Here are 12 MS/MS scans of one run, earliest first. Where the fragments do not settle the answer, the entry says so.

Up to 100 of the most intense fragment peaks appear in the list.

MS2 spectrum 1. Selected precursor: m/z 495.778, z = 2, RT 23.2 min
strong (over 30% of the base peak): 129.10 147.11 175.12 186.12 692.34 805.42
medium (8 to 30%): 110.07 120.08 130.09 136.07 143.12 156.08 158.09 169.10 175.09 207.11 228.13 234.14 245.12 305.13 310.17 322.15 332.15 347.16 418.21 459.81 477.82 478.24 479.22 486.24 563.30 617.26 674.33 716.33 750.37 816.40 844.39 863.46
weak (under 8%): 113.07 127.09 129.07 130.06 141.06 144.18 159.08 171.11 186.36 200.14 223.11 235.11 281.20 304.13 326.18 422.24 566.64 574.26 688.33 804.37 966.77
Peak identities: none made
Best hit: no confident match

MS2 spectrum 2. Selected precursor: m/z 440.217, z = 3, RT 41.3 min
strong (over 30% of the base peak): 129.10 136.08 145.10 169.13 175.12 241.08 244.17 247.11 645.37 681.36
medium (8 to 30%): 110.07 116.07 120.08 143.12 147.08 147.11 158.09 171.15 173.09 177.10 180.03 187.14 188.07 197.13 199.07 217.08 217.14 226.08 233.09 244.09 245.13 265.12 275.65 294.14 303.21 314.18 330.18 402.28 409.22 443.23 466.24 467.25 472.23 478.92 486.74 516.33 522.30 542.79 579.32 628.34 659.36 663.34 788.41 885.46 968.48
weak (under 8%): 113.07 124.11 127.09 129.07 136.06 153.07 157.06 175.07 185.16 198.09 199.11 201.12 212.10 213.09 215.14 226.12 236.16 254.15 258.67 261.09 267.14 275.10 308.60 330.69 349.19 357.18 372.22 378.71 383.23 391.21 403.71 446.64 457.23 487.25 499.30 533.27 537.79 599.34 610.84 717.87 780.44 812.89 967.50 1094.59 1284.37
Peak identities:
110.07  imm(H)
120.08  imm(F)
145.10  a2
158.09  y1-NH3
173.09  b2
175.12  y1
330.18  y5^2
391.21  y3-H2O
409.22  y3
443.23  y7^2
486.74  y8^2
522.30  y4
659.36  y5
788.41  y6
885.46  y7
Best hit: TASSSPEHLSFR (prob. 99%)

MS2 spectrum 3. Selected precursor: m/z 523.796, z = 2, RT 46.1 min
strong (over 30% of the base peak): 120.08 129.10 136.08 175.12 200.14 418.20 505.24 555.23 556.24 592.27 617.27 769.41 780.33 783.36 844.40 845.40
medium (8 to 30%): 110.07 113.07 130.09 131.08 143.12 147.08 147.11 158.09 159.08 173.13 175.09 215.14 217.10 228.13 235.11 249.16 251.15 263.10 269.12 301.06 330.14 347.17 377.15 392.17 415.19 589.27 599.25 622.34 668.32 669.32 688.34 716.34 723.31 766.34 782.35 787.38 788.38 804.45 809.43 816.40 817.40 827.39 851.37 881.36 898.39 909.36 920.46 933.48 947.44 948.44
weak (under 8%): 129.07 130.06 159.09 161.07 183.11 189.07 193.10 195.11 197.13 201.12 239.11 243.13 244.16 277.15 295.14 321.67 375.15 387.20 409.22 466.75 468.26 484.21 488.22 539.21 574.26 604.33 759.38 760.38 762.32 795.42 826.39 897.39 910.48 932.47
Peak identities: none made
Best hit: unknown

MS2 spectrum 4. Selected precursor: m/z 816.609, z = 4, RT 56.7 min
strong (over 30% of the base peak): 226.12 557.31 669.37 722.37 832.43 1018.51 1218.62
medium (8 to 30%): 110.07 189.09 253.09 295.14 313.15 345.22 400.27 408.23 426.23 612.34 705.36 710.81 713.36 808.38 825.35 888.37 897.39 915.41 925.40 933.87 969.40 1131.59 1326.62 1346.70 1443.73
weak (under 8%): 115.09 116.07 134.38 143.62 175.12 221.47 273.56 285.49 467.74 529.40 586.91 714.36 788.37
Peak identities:
110.07  imm(H)
175.12  y1
253.09  b2
295.14  internal PTN-H2O
313.15  internal PTN
345.22  y3
557.31  y5
710.81  b13^2
825.35  b15^2
915.41  y8
933.87  b17^2
969.40  b18^2
1326.62  y12
Best hit: HDGTSSSFRPSFNNDGC(cam)APTNVENDPDAVR (prob. 90%)

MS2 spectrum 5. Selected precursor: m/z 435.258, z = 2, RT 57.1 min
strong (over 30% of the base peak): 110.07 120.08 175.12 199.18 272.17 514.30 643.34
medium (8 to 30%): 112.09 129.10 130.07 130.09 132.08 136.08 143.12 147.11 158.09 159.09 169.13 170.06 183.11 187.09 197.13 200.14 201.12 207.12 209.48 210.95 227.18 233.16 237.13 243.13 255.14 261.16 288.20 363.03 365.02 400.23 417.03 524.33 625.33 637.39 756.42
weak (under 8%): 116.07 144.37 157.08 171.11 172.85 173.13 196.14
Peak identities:
112.09  imm(R-NH3)
158.09  y1-NH3
175.12  y1
199.18  a2
227.18  b2
243.13  internal LE
255.14  y2-NH3
272.17  y2
514.30  y4
625.33  y5-H2O
643.34  y5
756.42  y6
Best hit: LLELEPR (prob. 90%)

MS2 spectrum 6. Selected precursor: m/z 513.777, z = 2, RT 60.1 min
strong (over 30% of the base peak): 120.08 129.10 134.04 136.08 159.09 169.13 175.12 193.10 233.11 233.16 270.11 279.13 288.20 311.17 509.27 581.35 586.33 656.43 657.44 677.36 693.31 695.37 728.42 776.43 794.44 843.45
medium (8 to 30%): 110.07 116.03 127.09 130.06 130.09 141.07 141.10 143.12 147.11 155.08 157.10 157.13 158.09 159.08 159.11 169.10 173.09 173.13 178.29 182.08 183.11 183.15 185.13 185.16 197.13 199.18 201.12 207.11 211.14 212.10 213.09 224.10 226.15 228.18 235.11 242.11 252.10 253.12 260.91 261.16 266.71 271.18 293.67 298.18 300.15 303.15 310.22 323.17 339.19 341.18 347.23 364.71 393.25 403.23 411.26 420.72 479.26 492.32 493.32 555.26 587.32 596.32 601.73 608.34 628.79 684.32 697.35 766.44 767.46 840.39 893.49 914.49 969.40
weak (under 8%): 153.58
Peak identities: none made
Best hit: unidentified

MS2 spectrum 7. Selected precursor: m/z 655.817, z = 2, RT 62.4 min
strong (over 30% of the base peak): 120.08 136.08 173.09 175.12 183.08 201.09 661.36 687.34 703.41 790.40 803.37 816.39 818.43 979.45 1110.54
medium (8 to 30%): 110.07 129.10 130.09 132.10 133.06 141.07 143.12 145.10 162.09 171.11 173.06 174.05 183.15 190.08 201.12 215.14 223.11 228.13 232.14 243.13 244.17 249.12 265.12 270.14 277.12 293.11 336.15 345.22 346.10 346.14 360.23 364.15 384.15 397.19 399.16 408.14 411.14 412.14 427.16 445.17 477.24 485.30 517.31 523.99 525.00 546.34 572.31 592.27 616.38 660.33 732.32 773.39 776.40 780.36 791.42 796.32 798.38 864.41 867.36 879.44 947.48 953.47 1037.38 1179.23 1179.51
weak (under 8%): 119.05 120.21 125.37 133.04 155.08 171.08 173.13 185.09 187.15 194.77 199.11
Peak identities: none made
Best hit: unidentified

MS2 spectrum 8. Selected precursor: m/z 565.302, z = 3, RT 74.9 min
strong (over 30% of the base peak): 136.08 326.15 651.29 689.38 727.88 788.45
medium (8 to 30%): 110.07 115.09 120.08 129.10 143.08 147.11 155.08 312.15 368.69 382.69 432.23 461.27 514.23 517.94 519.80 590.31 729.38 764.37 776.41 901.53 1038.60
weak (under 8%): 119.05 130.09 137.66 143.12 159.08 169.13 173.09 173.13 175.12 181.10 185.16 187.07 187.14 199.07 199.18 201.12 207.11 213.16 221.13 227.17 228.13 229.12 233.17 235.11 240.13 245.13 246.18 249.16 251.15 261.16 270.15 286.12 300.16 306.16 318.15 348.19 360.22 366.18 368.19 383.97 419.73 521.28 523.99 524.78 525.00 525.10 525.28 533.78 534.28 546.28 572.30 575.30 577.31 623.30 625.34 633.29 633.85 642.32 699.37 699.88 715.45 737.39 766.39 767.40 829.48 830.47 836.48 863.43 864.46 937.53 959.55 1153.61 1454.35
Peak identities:
110.07  imm(H)
115.09  a2
129.10  y1-H2O
130.09  y1-NH3
143.08  b2
147.11  y1
240.13  b3
246.18  y2
286.12  internal PGM
360.22  y4
366.18  internal LDH
461.27  y5
514.23  internal PGMLD
517.94  y15^3
519.80  y10^2
572.30  y6-H2O
577.31  y11^2
590.31  y6
625.34  y12-NH3^2
633.85  y12^2
651.29  internal PGMLDH
689.38  y7
699.37  y13^2
699.88  y13^2 isotope
727.88  y14^2
767.40  y15-H2O^2
776.41  y15^2
788.45  y8
901.53  y9
1038.60  y10
1153.61  y11
Best hit: AAPGMLDHIVVETGGVK (prob. 99%)

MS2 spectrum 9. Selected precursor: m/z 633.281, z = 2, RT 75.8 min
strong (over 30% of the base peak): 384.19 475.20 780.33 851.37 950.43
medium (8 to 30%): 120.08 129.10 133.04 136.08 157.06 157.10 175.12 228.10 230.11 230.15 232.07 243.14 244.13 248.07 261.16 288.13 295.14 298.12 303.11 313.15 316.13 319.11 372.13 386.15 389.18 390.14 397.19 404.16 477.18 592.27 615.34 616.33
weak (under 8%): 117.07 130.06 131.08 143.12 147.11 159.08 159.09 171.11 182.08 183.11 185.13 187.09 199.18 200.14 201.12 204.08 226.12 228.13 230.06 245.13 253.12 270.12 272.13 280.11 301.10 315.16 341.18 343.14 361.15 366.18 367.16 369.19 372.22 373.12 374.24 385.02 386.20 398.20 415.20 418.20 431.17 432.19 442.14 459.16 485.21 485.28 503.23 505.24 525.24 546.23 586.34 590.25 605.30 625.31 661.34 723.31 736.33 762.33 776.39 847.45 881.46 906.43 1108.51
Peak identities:
129.10  y1-H2O
133.04  imm(C(cam))
147.11  y1
159.09  imm(W)
288.13  a2
298.12  b2-H2O
315.16  y3-NH3
316.13  b2
397.19  b3-H2O
415.20  b3
546.23  b4
605.30  y5
851.37  y7
950.43  y8
Best hit: WEVMDC(cam)LGQK (prob. 80%); something else (prob. 20%)

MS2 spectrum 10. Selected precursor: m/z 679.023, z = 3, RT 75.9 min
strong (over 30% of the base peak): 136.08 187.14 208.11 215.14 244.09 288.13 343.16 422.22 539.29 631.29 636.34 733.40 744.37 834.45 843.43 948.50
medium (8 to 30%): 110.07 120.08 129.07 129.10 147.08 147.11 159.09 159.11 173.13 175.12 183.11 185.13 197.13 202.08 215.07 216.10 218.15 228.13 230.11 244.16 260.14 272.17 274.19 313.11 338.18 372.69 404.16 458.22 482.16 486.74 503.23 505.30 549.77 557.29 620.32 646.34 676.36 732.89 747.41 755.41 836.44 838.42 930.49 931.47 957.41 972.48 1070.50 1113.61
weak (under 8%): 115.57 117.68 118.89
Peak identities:
129.10  y1-H2O
147.11  y1
187.14  a2
197.13  b2-H2O
215.14  b2
218.15  y2
343.16  internal NEV
458.22  b4
505.30  y5
539.29  b5-H2O
557.29  b5
620.32  y6
733.40  y7
834.45  y8
930.49  y9-H2O
931.47  y9-NH3
948.50  y9
Best hit: TINEVVGSTSVNTLDSSIAK (prob. 99%)

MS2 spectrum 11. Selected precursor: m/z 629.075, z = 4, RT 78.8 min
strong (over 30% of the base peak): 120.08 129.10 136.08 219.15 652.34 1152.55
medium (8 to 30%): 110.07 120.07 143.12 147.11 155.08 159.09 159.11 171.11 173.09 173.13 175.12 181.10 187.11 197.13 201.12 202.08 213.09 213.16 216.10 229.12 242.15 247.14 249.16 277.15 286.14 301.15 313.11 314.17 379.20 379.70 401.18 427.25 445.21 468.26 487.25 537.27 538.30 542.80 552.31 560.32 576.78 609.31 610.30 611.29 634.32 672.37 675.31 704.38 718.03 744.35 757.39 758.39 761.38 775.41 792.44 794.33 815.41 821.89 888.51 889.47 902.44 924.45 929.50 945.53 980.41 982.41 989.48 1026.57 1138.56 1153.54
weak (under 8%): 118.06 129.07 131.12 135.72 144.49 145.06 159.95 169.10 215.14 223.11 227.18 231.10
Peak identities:
110.07  imm(H)
129.10  y1-H2O
136.08  imm(Y)
147.11  y1
216.10  b2
468.26  y4
552.31  b11-NH3^2
634.32  y6-H2O
652.34  y6
672.37  b13-H2O^2
704.38  b7-NH3
775.41  b8-NH3
792.44  b8
815.41  y7
888.51  b9-NH3
902.44  y8
989.48  y9
1152.55  y10
Best hit: QSLAHLAALQSQLYSSYPSPSHK (prob. 90%)

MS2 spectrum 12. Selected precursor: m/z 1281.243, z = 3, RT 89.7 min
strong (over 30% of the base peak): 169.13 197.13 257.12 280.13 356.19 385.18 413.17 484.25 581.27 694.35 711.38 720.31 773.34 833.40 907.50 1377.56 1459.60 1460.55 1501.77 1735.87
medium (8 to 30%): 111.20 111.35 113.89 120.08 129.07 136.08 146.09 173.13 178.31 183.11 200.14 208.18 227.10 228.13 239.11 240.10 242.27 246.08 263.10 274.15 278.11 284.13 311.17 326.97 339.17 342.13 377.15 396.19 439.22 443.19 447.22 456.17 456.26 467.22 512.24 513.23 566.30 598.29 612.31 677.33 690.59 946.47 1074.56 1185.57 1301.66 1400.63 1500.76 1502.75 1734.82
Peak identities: none made
Best hit: none found

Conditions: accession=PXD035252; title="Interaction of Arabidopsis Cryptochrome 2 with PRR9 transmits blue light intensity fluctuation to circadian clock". The sample was sourced from Arabidopsis thaliana. The study asks how blue light intensity reaches the Arabidopsis circadian clock, showing that CRY2 binds the clock protein PRR9 and limits its phosphorylation. Immunoprecipitation-mass spectrometry of PRR9-GFP from blue-light-exposed transgenic seedlings, in biological replicates, was used to map in vivo PRR9 phosphorylation sites. Two-week-old PRR9:PRR9-GFP seedlings, 5 h blue light; GFP-Trap immunoprecipitation, on-bead trypsin digestion; 20 cm EASY-Spray C18 nanoLC, 75 min gradient; Orbitrap Fusion Lumos DDA with HCD; Proteome Discoverer 2.4 with phosphorylation as variable modification. Conditions of this sample: genotype: PRR9:PRR9-GFP transgenic; material: seedlings; treatment: blue light 40 µmol m-2 s-1; time: 5 h blue light from ZT0 (ZT5); medium: MS medium with 3% sucrose; extract: GFP-Trap immunoprecipitation of PRR9-GFP, on-bead trypsin digest. Protein cleavage by trypsin. Measured on Orbitrap Fusion Lumos (HCD).